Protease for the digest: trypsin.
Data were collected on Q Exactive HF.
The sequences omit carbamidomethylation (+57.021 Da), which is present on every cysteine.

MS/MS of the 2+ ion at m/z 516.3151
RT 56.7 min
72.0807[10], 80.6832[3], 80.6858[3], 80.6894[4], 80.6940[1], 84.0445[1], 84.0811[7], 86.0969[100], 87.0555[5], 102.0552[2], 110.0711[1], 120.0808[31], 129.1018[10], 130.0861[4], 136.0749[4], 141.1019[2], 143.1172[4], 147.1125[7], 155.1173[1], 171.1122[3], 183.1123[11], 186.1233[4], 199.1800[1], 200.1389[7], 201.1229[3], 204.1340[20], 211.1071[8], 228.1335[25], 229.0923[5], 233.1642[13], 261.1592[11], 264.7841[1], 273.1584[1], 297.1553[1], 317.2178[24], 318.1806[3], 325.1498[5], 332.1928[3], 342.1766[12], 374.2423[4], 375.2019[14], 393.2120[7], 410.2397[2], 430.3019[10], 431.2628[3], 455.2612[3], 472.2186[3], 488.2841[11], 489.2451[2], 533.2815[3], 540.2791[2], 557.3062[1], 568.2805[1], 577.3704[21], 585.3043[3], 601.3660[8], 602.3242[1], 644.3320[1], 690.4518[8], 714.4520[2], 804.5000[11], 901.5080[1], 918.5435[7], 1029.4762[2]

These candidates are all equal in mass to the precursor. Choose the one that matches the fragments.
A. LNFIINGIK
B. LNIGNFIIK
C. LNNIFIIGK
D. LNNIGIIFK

Chosen: C (LNNIFIIGK). How many b and y ions match? 9 for A, 4 for B, 12 for C and 8 for D.

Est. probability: 99%
Ions assigned: immonium L/I 86.0969, immonium F 120.0808, b2 228.1335, y3 317.2178, y5 577.3704, y2 204.1340, internal NIF 375.2019, internal IF-CO 233.1642, b3 342.1766, y7 804.5000, internal IF 261.1592, internal NIFI 488.2841, y4 430.3019, y1-H2O 129.1018, b2-NH3 211.1071, y6 690.4518, immonium K-NH3 84.0811, a2 200.1389, y1 147.1125, y8 918.5435, b3-NH3 325.1498, immonium N 87.0555, internal NN 229.0923, y2-H2O 186.1233, y1-NH3 130.0861, internal IFI 374.2423, internal IG-CO 143.1172, internal IG 171.1122, b5-NH3 585.3043, b4 455.2612, internal FIIG 431.2628, internal NNIF 489.2451, y8-NH3 901.5080, b5 602.3242